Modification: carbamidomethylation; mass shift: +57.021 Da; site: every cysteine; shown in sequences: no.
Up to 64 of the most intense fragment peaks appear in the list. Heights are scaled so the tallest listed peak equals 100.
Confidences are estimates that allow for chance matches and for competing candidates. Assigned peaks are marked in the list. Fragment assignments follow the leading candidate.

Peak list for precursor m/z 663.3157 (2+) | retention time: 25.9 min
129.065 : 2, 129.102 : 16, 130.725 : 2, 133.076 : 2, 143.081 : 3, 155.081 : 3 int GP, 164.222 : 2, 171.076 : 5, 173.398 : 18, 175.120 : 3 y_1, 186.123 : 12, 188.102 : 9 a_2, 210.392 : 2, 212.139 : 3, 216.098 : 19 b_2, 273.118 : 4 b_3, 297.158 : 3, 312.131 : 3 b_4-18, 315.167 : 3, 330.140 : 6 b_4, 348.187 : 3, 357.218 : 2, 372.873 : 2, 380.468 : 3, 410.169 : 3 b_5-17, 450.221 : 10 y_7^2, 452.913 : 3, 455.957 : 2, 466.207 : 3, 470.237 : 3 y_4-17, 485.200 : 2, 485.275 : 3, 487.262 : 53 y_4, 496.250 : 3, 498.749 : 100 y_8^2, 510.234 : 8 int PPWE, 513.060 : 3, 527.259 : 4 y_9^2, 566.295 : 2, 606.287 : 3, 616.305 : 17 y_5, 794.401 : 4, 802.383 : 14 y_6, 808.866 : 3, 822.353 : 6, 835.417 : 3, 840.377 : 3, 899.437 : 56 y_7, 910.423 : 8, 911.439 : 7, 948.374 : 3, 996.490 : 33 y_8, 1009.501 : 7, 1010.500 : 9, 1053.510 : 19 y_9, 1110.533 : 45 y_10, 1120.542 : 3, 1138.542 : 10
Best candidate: NTGGPPWEPSQR 0.99
Modified residues: none; Elemental formula: C57H84N18O19; Calculated mass: 1324.6160 Da; Mass error: +0.6 ppm; Backbone bonds with an ion: 8 of 11; Source protein: DUF4232 domain-containing protein (FEAC_03890, A0A0D8FWV4); Residues: 46-57; Measured neutral mass: 1324.617 Da

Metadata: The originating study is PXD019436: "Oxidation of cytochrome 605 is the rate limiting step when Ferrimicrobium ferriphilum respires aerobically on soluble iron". Taxon: Ferrimicrobium acidiphilum DSM 19497. The sample: run type: fraction series; strain: DSM 19497; material: cells; fraction: basic reverse phase fraction 05. The peptides come from proteins digested with trypsin. MS instrument: Orbitrap Fusion | fragmentation: HCD.